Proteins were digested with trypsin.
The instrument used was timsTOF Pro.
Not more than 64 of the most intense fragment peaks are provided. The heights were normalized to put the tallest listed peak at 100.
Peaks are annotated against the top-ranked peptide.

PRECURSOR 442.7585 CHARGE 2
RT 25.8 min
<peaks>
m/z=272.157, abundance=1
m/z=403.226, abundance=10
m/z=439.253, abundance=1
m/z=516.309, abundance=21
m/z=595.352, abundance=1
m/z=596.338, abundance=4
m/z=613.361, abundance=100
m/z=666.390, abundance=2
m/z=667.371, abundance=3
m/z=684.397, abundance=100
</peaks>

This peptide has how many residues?
8 residues long.

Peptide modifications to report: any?
None to report.

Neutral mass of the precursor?
883.502 Da, found by subtracting 1.00728 from the m/z and multiplying the difference by 2.

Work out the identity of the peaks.
403.226: y3 +LDR, 516.309: y4 +L, 613.361: y5 +P, 684.397: y6 +A, 272.157: b3 +SIA, 595.352: y5-H2O, 596.338: y5-NH3, 666.390: y6-H2O, 667.371: y6-NH3, 439.253: int(PLLD)

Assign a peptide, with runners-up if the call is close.
SIAPLLDR, 0.99

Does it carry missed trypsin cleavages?
None present.

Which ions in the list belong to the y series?
y3, y4, y5 and y6.